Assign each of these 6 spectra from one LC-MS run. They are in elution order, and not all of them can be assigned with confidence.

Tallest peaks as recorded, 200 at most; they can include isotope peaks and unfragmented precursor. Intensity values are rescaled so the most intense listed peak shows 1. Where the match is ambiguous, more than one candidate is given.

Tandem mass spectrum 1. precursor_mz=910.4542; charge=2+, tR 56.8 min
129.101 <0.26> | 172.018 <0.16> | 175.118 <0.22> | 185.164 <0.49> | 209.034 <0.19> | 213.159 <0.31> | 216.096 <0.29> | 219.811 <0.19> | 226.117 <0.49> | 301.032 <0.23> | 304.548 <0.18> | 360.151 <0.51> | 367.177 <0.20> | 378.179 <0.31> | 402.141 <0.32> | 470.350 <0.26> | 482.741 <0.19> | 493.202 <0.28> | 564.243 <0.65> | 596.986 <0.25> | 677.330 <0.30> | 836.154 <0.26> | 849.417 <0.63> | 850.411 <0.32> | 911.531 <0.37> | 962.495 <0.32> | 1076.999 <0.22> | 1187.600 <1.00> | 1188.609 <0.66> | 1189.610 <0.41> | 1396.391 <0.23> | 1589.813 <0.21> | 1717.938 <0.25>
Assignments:
y11	1187.600
y11 isotope	1188.609
y5	564.243
y8	849.417
a2	185.164
internal-PQ	226.117
y11 2nd isotope	1189.610
y9	962.495
y3	378.179
b2	213.159
y6	677.330
internal-SGA	216.096
y4	493.202
y1-H2O	129.101
Peptide call: IVSGAGM[+15.9949]PQLTAIADC[+57.0215]AK with an M+1 precursor
Assignment confidence: 0.90

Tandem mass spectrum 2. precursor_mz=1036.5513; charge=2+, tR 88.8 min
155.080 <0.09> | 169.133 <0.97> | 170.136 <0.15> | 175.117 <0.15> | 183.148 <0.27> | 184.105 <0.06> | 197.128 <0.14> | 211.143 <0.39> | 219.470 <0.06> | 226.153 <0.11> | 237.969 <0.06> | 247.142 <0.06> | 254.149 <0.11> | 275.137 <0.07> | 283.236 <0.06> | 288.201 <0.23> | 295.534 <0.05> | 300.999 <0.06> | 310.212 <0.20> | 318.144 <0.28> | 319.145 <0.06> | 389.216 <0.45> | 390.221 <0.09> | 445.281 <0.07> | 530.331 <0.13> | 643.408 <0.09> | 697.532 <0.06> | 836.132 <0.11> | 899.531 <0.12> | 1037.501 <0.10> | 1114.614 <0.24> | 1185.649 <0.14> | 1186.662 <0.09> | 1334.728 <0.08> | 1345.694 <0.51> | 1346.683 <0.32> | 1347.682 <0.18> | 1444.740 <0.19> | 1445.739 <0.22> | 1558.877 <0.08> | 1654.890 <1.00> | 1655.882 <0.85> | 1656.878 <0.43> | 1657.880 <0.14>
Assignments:
b15	1654.890
internal-PV-CO	169.133
b15 isotope	1655.882
y11	1345.694
b15 2nd isotope	1656.878
internal-PL	211.143
b3	318.144
internal-PL-CO	183.148
y9	1114.614
y2	288.201
y12 isotope	1445.739
internal-VPL	310.212
y12	1444.740
internal-PV-CO isotope	170.136
y1	175.117
internal-PV	197.128
b15 3rd isotope	1657.880
y10	1185.649
y4	530.331
y7	899.531
internal-GPV	254.149
y10 isotope	1186.662
internal-GP	155.080
y5	643.408
b3 isotope	319.145
Peptide call: YGPVPLVC[+57.0215]ASQQQLLELR with an M+1 precursor
Assignment confidence: 0.99

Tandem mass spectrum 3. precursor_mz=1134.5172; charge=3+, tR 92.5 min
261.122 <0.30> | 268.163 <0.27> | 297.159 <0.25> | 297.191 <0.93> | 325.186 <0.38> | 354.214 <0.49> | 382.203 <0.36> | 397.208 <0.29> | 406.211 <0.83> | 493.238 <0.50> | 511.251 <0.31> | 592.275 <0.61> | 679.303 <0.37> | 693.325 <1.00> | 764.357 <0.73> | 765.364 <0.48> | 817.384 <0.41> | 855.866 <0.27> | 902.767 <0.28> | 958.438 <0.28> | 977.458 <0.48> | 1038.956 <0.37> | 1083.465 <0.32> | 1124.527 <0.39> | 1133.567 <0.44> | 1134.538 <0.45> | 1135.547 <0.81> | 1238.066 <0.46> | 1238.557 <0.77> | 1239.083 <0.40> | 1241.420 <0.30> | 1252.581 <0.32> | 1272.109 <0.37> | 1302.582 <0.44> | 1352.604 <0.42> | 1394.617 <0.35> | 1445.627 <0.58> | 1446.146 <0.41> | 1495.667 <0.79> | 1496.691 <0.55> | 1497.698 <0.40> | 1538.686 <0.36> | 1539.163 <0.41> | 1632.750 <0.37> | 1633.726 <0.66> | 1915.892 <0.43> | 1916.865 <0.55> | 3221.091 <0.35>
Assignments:
y6	693.325
a4	297.191
y3	406.211
y13	1495.667
y22++ isotope	1238.557
y7	764.357
y5	592.275
b6-H2O	493.238
a5	354.214
y7 isotope	765.364
y9	977.458
y22++	1238.066
y23++	1302.582
y16	1915.892
y10	1124.527
b4	325.186
b8-H2O	679.303
y14	1632.750
b5	382.203
y11	1252.581
b6	511.251
internal-PLGE	397.208
y16++	958.438
internal-GPL	268.163
Peptide call: GGPLGEGEVEGGVVSC[+57.0215]PWHGWQFNVATGEC[+57.0215]VK with an M+2 precursor
Assignment confidence: 0.80
Competing matches: GGPLGEGEVEGGVVSC[+57.0215]PWHGWQ[+0.9840]FNVATGEC[+57.0215]VK with an M+1 precursor (confidence 0.10)
Either deamidation, or the instrument picked a heavier isotope.

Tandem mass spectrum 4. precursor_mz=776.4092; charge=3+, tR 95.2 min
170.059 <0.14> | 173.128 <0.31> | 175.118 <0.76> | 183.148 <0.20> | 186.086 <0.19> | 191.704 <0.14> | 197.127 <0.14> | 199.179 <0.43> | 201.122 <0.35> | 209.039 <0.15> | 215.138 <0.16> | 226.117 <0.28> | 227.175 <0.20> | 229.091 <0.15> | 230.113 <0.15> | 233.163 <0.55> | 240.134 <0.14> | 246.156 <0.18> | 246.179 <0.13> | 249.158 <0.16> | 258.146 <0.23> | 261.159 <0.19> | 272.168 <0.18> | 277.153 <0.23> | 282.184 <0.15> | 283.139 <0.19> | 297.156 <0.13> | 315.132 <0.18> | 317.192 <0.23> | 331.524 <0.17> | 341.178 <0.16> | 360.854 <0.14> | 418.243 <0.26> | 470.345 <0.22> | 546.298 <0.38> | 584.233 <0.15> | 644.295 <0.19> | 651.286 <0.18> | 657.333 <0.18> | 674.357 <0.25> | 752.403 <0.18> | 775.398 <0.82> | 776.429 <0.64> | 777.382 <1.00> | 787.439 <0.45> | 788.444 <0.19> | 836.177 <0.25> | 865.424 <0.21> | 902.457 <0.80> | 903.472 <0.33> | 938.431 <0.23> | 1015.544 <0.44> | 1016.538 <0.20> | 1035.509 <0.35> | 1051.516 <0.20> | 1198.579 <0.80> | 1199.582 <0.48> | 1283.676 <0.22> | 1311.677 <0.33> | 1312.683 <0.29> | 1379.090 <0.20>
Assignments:
y8	902.457
b10	1198.579
y1	175.118
a2	233.163
b10 isotope	1199.582
y7	787.439
y9	1015.544
internal-II-CO	199.179
y5	546.298
b9	1035.509
b11	1311.677
b11 isotope	1312.683
y4	418.243
y6	674.357
y3	317.192
internal-IY	277.153
a11	1283.676
b7	865.424
internal-II	227.175
y9 isotope	1016.538
y7 isotope	788.444
b2	261.159
y2	246.156
y6-NH3	657.333
internal-IY-CO	249.158
internal-QT	230.113
Peptide call: FLFGERN[+0.9840]GIYIIDLQQTAAR with an M+1 precursor
Assignment confidence: 0.90

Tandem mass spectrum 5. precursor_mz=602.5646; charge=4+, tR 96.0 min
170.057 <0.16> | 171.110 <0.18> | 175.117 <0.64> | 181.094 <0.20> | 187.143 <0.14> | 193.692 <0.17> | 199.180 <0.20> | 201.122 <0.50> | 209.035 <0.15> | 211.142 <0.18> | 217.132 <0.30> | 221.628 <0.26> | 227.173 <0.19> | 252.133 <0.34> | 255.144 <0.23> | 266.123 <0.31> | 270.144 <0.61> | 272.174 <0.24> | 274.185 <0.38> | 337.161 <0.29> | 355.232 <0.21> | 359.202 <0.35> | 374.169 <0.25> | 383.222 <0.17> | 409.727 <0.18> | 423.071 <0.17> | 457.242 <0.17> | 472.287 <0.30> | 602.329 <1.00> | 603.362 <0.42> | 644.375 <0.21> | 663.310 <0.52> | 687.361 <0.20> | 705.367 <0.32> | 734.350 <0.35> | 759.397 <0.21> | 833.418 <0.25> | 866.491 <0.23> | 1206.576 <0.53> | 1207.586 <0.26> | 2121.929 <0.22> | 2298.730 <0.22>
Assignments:
y1	175.117
internal-PTA	270.144
y10	1206.576
y5	663.310
y2	274.185
y6	734.350
internal-PTA-H2O	252.133
b8	705.367
b3	266.123
b4	337.161
y10 isotope	1207.586
internal-PFE	374.169
y7	833.418
b8-H2O	687.361
b9++	409.727
Peptide call: GAHAPGTLLPTAIPFEVAMEEVR with an M+1 precursor
Assignment confidence: 0.90

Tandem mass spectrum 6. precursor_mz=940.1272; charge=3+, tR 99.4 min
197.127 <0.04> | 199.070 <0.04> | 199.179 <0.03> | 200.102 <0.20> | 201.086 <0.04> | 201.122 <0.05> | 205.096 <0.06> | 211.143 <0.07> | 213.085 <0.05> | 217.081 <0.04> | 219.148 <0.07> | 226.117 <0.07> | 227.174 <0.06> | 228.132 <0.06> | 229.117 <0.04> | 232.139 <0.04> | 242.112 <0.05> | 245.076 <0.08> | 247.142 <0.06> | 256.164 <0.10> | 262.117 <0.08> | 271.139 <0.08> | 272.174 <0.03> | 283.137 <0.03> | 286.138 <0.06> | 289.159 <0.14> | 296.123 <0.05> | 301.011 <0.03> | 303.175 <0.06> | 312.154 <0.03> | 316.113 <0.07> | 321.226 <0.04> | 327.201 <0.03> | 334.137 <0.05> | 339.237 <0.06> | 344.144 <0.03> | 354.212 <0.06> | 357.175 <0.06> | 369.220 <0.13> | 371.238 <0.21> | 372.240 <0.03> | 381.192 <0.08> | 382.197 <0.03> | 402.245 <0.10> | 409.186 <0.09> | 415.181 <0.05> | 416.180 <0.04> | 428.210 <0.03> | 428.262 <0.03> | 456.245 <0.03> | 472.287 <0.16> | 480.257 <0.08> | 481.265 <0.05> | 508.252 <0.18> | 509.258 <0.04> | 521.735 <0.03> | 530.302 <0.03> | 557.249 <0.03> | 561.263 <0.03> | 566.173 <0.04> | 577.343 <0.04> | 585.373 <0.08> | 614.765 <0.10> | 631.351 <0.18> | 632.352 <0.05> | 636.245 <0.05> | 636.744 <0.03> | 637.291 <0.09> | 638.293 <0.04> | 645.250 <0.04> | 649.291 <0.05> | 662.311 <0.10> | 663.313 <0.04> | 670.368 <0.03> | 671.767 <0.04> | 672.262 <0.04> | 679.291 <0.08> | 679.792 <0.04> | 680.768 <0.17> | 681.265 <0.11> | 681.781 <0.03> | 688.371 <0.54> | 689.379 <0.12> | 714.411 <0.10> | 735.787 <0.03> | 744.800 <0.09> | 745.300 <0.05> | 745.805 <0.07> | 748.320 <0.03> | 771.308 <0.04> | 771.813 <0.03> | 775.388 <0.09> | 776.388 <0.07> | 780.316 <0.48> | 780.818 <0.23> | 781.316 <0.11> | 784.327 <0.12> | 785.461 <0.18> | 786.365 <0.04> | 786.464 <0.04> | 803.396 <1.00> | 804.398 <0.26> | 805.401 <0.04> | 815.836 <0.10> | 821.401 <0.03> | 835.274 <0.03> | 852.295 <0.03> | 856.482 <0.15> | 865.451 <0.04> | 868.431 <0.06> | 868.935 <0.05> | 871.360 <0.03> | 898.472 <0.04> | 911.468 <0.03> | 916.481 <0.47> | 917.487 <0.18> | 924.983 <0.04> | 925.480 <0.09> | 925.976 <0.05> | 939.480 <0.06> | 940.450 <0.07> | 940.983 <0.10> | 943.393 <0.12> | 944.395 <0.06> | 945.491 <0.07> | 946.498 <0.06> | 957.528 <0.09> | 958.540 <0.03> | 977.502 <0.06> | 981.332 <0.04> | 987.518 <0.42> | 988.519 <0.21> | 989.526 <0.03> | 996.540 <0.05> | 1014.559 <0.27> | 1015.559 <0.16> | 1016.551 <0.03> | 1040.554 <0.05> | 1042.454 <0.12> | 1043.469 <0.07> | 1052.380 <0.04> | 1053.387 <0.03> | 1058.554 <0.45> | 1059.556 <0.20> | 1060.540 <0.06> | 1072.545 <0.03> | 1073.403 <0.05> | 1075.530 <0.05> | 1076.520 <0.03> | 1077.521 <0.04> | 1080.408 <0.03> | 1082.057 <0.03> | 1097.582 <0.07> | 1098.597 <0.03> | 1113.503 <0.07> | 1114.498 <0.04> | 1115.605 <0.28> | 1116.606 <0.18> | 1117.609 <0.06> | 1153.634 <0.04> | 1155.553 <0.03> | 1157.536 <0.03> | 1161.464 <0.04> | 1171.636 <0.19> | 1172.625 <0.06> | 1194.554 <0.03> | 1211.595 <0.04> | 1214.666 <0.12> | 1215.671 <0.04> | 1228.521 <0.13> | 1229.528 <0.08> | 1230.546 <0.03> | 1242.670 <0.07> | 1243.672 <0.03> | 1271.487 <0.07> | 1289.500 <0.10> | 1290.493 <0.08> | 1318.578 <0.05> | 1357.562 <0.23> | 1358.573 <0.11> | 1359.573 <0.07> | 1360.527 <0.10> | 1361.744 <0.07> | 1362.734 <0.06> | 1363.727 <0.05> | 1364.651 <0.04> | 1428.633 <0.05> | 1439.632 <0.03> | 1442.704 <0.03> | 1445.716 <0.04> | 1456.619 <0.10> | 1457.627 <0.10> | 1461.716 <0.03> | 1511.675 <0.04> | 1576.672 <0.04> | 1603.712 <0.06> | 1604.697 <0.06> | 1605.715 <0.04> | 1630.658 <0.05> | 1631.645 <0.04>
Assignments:
b6	780.316
y11	1115.605
y10	1014.559
b11	1357.562
y3	371.238
y11 isotope	1116.606
y7	785.461
y10 isotope	1015.559
y4	472.287
y8	856.482
b10	1228.521
b7	943.393
b8	1042.454
y12	1214.666
b6 isotope	781.316
b11 isotope	1358.573
b12 isotope	1457.627
b12	1456.619
b10++	614.765
y6	714.411
y9	957.528
y5	585.373
b10 isotope	1229.528
b11++	679.291
b9	1113.503
y11-H2O	1097.582
b11 2nd isotope	1359.573
y13	1361.744
internal-ADE	316.113
y3-NH3	354.212
internal-VAD	286.138
b7 isotope	944.395
b13	1603.712
y4-NH3++	228.132
y11 2nd isotope	1117.609
internal-VADE	415.181
y10-H2O	996.540
a12	1428.633
b5	649.291
b11++ isotope	679.792
y7 isotope	786.464
b9 isotope	1114.498
y12 isotope	1215.671
y3 isotope	372.240
y9 isotope	958.540
internal-DEV	344.144
y20-NH3++	1076.520
b9++	557.249
b8++	521.735
b12-NH3	1439.632
Peptide call: FTRDEMYVADEVFVTGTAAELTPVR with an M+1 precursor
Assignment confidence: 0.99

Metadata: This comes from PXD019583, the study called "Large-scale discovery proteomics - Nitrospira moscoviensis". Organism of origin: Nitrospira moscoviensis. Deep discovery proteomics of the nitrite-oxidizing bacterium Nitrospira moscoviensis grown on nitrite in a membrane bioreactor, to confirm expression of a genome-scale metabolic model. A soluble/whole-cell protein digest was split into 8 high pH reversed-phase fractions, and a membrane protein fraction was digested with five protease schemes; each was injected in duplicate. The sample: run type: fraction series; strain: M-1; genome: NZ_CP011801.1; material: cells; medium: NOB mineral salts medium with nitrite; setting: membrane bioreactor, steady state; extract: soluble protein fraction, high pH reversed-phase fractionated; fraction: high pH fraction 6. Cleaved with trypsin. Acquired on Q Exactive.